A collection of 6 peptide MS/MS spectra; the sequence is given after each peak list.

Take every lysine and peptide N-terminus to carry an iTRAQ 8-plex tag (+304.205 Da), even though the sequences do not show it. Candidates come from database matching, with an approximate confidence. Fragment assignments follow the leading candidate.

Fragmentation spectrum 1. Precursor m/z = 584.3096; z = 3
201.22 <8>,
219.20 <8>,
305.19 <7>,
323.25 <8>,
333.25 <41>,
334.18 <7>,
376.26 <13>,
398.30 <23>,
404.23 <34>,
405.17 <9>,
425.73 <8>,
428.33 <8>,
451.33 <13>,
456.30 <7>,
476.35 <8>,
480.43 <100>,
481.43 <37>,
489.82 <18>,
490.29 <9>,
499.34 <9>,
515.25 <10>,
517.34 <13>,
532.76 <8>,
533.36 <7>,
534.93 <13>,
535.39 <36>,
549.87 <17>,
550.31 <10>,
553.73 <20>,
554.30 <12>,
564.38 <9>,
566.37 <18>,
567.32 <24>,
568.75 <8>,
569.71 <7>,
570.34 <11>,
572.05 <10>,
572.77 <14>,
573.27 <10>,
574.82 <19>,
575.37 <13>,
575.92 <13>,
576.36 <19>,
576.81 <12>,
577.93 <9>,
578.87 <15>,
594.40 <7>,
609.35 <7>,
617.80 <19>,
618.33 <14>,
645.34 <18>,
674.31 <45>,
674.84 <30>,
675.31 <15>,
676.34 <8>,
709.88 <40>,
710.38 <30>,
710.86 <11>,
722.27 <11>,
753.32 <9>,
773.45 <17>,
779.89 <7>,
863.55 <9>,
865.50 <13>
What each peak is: 333.25 -> y(3), 404.23 -> y(4), 517.34 -> y(5), 645.34 -> y(6), 323.25 -> y(6)++, 773.45 -> y(7), 451.33 -> y(8)++, 515.25 -> y(9)++, 376.26 -> b(1), 594.40 -> b(3), 722.27 -> b(4), 489.82 -> b(6)++, 553.73 -> b(7)++, 617.80 -> b(8)++, 674.31 -> b(9)++, 709.88 -> b(10)++, 753.32 -> b(11)++, 499.34 -> y(5)-H2O, 576.36 -> b(3)-H2O, 779.89 -> b(12)-H2O++, 566.37 -> a(3), 405.17 -> y(4) iso1
Best match: ASMQQQQQLASAR - secure, 99%
Modifications: only the fixed ones

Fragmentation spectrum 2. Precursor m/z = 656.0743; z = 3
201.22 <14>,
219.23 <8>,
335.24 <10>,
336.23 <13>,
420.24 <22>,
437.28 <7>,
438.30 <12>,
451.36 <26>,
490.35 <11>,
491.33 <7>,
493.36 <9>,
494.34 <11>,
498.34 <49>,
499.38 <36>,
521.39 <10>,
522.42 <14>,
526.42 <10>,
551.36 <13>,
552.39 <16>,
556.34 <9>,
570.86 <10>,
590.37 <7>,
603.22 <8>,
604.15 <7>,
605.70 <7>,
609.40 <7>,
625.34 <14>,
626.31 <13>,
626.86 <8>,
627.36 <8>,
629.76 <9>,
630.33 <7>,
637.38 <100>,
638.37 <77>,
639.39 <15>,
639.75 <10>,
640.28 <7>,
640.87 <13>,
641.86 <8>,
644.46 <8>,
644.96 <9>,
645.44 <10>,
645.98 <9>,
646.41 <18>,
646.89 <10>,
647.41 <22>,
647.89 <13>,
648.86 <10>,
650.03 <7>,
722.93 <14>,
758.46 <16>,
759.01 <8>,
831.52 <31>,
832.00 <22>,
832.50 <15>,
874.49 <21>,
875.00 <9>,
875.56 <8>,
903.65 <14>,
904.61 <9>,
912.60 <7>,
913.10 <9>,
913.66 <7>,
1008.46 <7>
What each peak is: 451.36 -> y(1), 522.42 -> y(2), 874.49 -> y(5), 494.34 -> y(6)++, 490.35 -> b(3)++, 590.37 -> b(5)++, 722.93 -> b(7)++, 758.46 -> b(8)++, 645.44 -> b(6)-H2O++
Best match: KIEISQHAK - probable, 90%
Modifications: only the fixed ones

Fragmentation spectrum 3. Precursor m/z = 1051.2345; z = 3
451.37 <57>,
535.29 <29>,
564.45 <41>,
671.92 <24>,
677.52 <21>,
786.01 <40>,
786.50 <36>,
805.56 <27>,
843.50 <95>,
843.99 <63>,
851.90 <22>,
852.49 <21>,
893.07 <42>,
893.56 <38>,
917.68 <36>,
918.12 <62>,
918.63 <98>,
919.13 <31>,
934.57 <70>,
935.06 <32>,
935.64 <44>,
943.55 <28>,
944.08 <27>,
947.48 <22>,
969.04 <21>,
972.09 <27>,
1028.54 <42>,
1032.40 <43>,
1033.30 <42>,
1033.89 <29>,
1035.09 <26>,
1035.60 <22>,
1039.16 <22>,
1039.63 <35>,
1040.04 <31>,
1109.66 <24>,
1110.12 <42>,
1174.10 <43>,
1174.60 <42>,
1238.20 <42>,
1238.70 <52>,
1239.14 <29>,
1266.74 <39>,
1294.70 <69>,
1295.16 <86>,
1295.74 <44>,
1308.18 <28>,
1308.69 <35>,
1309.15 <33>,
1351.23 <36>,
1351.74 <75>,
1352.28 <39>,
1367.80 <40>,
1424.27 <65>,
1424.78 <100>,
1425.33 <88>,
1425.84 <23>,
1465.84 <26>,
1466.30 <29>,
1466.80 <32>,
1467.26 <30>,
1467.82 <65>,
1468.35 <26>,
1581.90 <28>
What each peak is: 451.37 -> y(1), 564.45 -> y(2), 677.52 -> y(3), 805.56 -> y(4), 934.57 -> y(5), 1266.74 -> y(8), 1367.80 -> y(9), 1466.80 -> y(10), 1581.90 -> y(11), 671.92 -> b(6)++, 786.01 -> b(8)++, 843.50 -> b(9)++, 893.07 -> b(10)++, 943.55 -> b(11)++, 1109.66 -> b(14)++, 1174.10 -> b(15)++, 1238.20 -> b(16)++, 1295.16 -> b(17)++, 1351.23 -> b(18)++
Best match: SEFKLELDDVTSNMEQIIK - secure, 99%
Modifications: only the fixed ones

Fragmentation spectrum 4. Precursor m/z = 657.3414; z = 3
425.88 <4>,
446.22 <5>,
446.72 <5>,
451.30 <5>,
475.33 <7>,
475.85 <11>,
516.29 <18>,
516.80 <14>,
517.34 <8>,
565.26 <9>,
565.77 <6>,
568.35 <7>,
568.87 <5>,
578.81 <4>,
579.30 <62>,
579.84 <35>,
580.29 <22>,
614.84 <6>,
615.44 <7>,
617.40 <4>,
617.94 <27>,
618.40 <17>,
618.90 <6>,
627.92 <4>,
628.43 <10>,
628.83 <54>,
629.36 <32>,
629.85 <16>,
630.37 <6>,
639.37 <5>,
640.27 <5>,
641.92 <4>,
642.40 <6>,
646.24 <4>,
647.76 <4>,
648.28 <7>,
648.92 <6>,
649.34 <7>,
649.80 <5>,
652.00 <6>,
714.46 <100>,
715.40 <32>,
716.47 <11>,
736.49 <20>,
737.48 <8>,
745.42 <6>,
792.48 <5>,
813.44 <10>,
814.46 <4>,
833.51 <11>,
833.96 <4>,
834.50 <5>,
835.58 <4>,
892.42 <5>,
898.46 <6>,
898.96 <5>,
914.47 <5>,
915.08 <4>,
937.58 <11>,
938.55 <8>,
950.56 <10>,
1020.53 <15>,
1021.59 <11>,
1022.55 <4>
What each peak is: 617.40 -> y(5), 714.46 -> y(6), 813.44 -> y(7), 950.56 -> y(8), 475.85 -> y(8)++, 792.48 -> b(4), 1020.53 -> b(6), 579.30 -> b(7)++, 628.83 -> b(8)++, 715.40 -> y(6) iso1, 814.46 -> y(7) iso1, 1021.59 -> b(6) iso1
Best match: NMQNVEHVPLTLDR - probable, 90%
Modifications: only the fixed ones | From protein: Proteasome subunit beta type-1 (Psmb1, P18421) | Taxon: Rattus norvegicus

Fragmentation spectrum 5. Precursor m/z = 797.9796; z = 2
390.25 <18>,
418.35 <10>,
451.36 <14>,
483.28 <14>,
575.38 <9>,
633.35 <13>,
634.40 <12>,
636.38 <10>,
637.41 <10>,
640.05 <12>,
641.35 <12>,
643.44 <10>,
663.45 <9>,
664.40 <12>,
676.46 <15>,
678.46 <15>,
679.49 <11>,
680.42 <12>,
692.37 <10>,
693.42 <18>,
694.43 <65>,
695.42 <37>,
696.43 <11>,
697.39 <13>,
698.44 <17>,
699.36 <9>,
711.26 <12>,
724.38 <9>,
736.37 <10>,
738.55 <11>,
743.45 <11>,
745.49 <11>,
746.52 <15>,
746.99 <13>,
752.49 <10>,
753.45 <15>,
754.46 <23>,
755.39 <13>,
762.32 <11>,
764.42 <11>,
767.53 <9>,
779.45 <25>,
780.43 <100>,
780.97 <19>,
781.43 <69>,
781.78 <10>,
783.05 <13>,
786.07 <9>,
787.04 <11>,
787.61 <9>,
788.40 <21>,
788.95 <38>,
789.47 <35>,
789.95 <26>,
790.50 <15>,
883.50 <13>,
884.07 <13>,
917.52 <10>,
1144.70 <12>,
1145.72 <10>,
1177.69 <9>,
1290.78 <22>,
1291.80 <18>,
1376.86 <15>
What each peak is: 451.36 -> y(1), 678.46 -> y(4), 1177.69 -> y(8), 418.35 -> b(1), 788.40 -> b(4), 917.52 -> b(5), 1144.70 -> b(8), 390.25 -> a(1), 788.95 -> precursor-H2O++, 1145.72 -> b(8) iso1
Best match: LQELEGAVK - probable, 85%; or other - outside chance, 15%
Modifications: only the fixed ones | From protein: Myosin-10 (Myh10, Q9JLT0) | Taxon: Rattus norvegicus

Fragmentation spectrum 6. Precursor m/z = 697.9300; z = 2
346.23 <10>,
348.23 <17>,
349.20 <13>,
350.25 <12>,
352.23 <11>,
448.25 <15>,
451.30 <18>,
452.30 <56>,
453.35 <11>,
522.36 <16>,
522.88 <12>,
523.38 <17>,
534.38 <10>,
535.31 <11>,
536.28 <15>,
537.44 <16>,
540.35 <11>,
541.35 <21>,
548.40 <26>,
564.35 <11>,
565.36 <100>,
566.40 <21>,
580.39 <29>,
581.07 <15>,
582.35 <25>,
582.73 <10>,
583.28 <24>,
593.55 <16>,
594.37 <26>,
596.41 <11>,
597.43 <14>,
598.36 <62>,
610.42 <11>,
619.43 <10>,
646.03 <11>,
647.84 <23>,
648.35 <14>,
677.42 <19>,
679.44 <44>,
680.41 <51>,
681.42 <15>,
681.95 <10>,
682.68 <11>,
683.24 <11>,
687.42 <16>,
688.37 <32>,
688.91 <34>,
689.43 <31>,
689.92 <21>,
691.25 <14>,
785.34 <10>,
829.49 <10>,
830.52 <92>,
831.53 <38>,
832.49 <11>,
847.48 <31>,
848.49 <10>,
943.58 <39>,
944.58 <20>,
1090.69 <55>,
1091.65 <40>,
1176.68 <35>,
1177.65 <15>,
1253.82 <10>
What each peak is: 451.30 -> y(1), 548.40 -> y(2), 619.43 -> y(3), 830.52 -> y(5), 943.58 -> y(6), 452.30 -> b(1), 565.36 -> b(2), 847.48 -> b(5), 829.49 -> b(5)-H2O, 537.44 -> a(2), 688.91 -> precursor-H2O++, 453.35 -> b(1) iso1, 566.40 -> b(2) iso1, 831.53 -> y(5) iso1, 848.49 -> b(5) iso1
Best match: FLPNAPK - probable, 90%
Modifications: only the fixed ones | From protein: ATP-dependent RNA helicase DDX1 (Ddx1, Q641Y8) | Taxon: Rattus norvegicus

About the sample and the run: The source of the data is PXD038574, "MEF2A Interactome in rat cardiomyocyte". Species of origin: Rattus norvegicus. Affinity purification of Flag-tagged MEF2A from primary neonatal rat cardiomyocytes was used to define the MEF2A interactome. Conditions of this sample: strain: Sprague Dawley; material: primary neonatal cardiomyocytes; treatment: anti-Flag immunoprecipitation; medium: DMEM/F12 with 10% fetal bovine serum; mixed conditions: 3 Flag-MEF2A transfected and 3 non-transfected control IPs. The proteins underwent trypsin digestion. Acquired on Orbitrap Fusion with CID. Fragment m/z values are accurate only to about 0.5.